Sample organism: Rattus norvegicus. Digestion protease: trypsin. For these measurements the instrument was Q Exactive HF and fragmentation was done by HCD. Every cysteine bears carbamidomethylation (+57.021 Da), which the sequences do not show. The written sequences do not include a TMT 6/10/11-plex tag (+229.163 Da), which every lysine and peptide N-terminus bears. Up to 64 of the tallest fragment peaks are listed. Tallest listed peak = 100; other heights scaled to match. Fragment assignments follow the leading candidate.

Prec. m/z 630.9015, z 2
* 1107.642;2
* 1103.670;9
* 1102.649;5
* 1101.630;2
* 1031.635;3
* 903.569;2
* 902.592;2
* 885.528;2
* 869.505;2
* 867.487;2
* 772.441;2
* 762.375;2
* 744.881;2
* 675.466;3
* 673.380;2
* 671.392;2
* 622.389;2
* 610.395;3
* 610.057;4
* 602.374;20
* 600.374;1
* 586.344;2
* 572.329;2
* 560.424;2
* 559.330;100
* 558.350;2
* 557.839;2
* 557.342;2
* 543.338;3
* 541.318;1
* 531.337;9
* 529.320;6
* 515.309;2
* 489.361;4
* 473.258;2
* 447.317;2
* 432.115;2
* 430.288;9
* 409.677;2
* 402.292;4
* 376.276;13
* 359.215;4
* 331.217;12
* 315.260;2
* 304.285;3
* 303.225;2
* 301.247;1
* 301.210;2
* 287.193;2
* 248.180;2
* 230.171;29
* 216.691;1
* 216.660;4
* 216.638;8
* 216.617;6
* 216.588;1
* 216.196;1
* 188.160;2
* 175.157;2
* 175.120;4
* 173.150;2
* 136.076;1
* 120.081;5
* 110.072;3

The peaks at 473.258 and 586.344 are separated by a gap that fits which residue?
The residue matching the gap of 113.086 is leucine or isoleucine (L/I), residue mass 113.084.

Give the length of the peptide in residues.
Residues: 7.

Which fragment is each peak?
| m/z | ion |
|---|---|
| 376.276 | y1 +K |
| 489.361 | y2 +I |
| 675.466 | y4 +SV |
| 902.592 | y6 +NL |
| 359.215 | b1 +E |
| 473.258 | b2 +N |
| 586.344 | b3 +L |
| 673.380 | b4 +S |
| 772.441 | b5 +V |
| 885.528 | b6 +I |
| 331.217 | a1 |
| 558.350 | a3 |
| 622.389 | precursor-NH3^2+ |
| 230.171 | intact tag |

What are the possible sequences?
#1 ENLSVIK: 98%

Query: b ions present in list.
b1, b2, b3, b4, b5 and b6.

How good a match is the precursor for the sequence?
The deviation from the calculated m/z of 630.9000 is +2.3 ppm.

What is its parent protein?
UDP-glucose glycoprotein glucosyltransferase 2 (ENSRNOG00000063112, A0A8I6AAP2), residues 955 to 961 (not unique: other genes encoding it, 1).

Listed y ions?
y1, y2, y4 and y6.